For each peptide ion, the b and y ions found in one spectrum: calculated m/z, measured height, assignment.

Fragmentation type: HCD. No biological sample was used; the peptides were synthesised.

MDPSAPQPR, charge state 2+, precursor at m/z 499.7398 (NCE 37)
(175.119 0.05) y1
(247.075 0.12) b2
(249.145 0.09) y4++
(272.172 0.13) y2
(284.664 0.02) y5++
(344.127 0.01) b3
(376.706 0.26) y7++
(400.230 0.03) y3
(497.283 0.84) y4
(568.320 0.45) y5
(655.352 1.00) y6
(752.405 0.77) y7
(867.432 0.05) y8

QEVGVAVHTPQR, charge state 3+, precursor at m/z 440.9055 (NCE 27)
(175.119 0.06) y1
(251.143 0.01) y4++
(258.108 0.07) b2
(303.178 0.01) y2
(319.672 0.34) y5++
(357.177 0.01) b3
(369.206 0.08) y6++
(400.230 0.37) y3
(404.725 0.46) y7++
(454.259 0.15) y8++
(482.770 1.00) y9++
(501.278 0.39) y4
(532.304 0.40) y10++
(596.825 0.04) y11++
(638.337 0.39) y5
(737.405 0.09) y6
(808.442 0.09) y7
(964.532 0.01) y9

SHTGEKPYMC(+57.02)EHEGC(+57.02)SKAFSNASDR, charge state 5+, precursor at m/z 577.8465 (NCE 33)
(175.119 0.28) y1
(225.098 1.00) b2
(326.146 0.21) b3
(377.178 0.39) y3
(448.215 0.45) y4
(512.210 0.24) b5
(522.564 0.09) y14+++
(541.765 0.09) y10++
(562.258 0.51) y5
(618.921 0.08) y16+++
(640.305 0.19) b6
(649.290 0.59) y6
(650.291 0.47) y12++
(662.601 0.20) y17+++
(714.812 0.26) y13++
(716.956 0.16) y18+++
(749.307 0.39) y19+++
(783.342 0.09) y14++
(796.358 0.39) y7
(867.396 0.26) y8
(927.878 0.09) y16++
(993.399 0.08) y17++
(1074.930 0.07) y18++

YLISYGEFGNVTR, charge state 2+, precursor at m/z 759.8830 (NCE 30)
(175.119 0.05) y1
(276.167 0.06) y2
(277.155 0.82) b2
(347.188 0.01) y6++
(375.235 0.02) y3
(390.239 0.07) b3
(440.220 0.01) y8++
(477.271 0.05) b4
(489.278 0.03) y4
(521.751 0.05) y9++
(546.299 0.14) y5
(565.267 0.01) y10++
(621.809 0.03) y11++
(640.334 0.01) b5
(693.368 0.23) y6
(822.410 0.13) y7
(879.432 0.73) y8
(1042.495 0.43) y9
(1129.527 1.00) y10
(1242.611 0.41) y11
(1243.599 0.17) b11
(1355.695 0.02) y12